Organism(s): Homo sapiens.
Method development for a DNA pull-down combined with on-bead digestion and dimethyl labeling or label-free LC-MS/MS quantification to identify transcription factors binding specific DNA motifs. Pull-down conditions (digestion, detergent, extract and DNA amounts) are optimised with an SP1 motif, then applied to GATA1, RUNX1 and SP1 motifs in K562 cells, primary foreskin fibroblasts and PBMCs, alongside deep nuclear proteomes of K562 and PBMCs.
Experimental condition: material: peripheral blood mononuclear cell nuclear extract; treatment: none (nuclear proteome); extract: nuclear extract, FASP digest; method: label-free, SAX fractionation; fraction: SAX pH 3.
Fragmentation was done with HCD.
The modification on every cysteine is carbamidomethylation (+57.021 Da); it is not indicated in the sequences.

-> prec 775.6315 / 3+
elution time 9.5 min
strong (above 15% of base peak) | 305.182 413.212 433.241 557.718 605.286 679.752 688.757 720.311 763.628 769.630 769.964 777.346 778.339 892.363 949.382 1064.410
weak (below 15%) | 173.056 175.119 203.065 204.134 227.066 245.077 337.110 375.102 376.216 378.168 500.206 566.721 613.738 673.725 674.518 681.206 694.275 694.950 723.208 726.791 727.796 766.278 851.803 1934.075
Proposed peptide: EDKERDEDDEDGDGDGDGATGK, very strong, 99%
Chemical formula: C87H133N27O48
Calculated monoisotopic mass: 2323.8796 Da
Explained intensity: 80%
Bonds covered: 12 of 21
Protein: Methionine aminopeptidase 2 (METAP2, P50579)
Neutral mass: 2323.873 Da
Fragment annotation:
y(2)+ 204.13
y(3)+ 305.18
y(4)+ 376.22
y(5)+ 433.24
y(7)+ 605.29
y(8)+ 720.31
y(9)+ 777.35
y(10)+ 892.36
y(11)+ 949.38
y(12)+ 1064.41
y(20)+++ 694.28
b(2)+ 245.08
b(9)++ 566.72
b(11)++ 688.76
b(2)-H2O+ 227.07
b(6)-H2O++ 378.17
b(8)-H2O++ 500.21
b(9)-H2O++ 557.72
b(11)-H2O++ 679.75
b(13)-NH3++ 766.28
b(15)-H2O++ 851.80
precursor-H2O+++ 769.63
precursor-NH3+++ 769.96
int(DG) 173.06